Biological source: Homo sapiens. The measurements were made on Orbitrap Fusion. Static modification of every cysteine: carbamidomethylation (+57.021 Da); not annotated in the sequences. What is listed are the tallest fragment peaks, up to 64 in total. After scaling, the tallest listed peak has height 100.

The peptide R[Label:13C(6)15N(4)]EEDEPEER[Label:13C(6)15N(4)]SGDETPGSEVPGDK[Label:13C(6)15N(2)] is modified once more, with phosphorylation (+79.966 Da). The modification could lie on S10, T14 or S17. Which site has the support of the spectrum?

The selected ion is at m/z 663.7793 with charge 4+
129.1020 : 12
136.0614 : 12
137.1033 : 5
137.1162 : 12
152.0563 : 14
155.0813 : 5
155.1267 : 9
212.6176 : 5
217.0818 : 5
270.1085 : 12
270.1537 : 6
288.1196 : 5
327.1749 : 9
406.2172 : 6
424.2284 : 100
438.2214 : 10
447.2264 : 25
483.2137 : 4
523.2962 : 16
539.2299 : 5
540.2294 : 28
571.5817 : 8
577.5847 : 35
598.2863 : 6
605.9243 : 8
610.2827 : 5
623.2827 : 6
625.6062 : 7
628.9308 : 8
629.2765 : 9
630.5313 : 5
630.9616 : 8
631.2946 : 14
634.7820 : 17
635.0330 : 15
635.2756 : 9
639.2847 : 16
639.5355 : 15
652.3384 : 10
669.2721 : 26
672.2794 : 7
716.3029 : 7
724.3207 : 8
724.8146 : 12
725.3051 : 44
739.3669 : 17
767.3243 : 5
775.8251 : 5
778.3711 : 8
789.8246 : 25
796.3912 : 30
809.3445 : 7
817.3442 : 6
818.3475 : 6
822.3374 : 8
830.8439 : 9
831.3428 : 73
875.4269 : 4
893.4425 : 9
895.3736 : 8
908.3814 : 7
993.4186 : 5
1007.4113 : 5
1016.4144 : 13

The site turns out to be T14: R[Label:13C(6)15N(4)]EEDEPEER[Label:13C(6)15N(4)]SGDET[Phospho]PGSEVPGDK[Label:13C(6)15N(2)]. A fit to y9(2+) at 447.2264, y7 at 739.3669 and y8 at 796.3912 is obtained with T14 and not with S17. The signal assigned to b12(2+) at 725.3051 and b13(2+) at 789.8246 is compatible with T14 and not with S10.

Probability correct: 98%
Identified fragments:
ion	m/z
y1-H2O	137.1162
int(PG)	155.0813
y1	155.1267
y4(2+)	212.6176
int(SE)	217.0818
int(PGD)	270.1085
y2	270.1537
y3	327.1749
y4-H2O	406.2172
y4	424.2284
y9-H2O(2+)	438.2214
y9(2+)	447.2264
y5	523.2962
b4	540.2294
b10(2+)	639.2847
y6	652.3384
b5	669.2721
b12-H2O(2+)	716.3029
b12(2+)	725.3051
y7	739.3669
b13(2+)	789.8246
y8	796.3912
b14-H3PO4(2+)	831.3428
y9-H2O	875.4269
y9	893.4425
b7	895.3736
b16-H3PO4(2+)	908.3814
b18-H3PO4(2+)	1016.4144